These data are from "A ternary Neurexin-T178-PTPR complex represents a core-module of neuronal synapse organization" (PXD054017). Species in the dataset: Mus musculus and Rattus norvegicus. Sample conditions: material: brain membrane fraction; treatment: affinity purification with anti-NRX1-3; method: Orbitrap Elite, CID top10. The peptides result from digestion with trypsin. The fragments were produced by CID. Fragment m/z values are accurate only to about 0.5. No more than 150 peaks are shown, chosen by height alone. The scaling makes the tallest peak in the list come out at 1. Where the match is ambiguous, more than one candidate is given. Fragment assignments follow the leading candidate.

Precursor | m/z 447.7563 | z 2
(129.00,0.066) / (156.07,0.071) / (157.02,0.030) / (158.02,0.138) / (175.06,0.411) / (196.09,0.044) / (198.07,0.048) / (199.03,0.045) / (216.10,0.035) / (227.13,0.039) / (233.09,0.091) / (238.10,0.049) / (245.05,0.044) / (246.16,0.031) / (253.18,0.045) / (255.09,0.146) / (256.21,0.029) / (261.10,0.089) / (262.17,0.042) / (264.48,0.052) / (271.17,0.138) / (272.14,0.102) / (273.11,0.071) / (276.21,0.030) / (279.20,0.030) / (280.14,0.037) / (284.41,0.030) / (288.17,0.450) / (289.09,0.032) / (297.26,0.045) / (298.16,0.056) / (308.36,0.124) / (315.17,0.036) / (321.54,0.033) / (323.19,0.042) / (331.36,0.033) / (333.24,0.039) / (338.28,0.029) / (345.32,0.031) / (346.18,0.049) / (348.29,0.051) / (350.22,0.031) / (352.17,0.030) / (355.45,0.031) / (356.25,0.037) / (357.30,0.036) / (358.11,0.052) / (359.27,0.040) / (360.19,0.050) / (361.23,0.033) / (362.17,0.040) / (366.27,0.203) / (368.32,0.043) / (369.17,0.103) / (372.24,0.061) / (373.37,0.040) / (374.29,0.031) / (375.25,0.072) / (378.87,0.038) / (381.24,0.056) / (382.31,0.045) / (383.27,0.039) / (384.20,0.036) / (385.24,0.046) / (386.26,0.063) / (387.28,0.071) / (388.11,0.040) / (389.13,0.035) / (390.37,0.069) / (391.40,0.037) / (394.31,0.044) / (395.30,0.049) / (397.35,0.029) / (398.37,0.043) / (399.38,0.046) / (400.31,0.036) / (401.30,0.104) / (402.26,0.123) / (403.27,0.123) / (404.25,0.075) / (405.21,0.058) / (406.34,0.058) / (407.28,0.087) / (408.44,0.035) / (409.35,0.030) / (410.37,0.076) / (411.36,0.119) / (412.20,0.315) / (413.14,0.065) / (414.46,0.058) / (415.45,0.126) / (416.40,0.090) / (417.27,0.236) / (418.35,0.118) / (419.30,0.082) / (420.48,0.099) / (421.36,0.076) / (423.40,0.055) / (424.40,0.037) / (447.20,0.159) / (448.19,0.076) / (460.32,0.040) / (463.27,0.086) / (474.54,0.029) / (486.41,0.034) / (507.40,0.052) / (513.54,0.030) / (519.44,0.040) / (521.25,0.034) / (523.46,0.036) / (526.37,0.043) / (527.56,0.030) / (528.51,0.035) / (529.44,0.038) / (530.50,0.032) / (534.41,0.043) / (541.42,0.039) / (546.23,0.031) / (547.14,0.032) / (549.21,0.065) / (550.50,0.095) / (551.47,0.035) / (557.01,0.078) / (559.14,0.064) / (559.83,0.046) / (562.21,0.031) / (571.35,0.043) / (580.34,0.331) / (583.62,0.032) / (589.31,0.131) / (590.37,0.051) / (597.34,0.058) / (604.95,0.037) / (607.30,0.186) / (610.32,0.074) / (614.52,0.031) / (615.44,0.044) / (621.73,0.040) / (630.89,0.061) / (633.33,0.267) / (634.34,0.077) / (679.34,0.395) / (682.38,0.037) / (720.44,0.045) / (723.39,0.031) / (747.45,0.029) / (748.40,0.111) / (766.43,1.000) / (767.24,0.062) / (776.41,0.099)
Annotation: 175.06 = y1 +R, 288.17 = y2 +I, 417.27 = y3 +E, 580.34 = y4 +Y, 679.34 = y5 +V, 766.43 = y6 +S, 216.10 = b2 +KS, 315.17 = b3 +V, 607.30 = b5 +YE, 720.44 = b6 +I, 271.17 = y2-NH3, 748.40 = y6-H2O, 298.16 = b3-NH3, 589.31 = b5-H2O, 767.24 = y6 iso1
Ranking:
#1 KSVYEIR (0.99)
PTMs: none
Molecular formula: C40H67N11O12
Calculated monoisotopic mass: 893.4971 Da
Cleavages seen: 6 of 6
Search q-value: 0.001
Observed mass: 893.498 Da
Order not shown by the fragments: none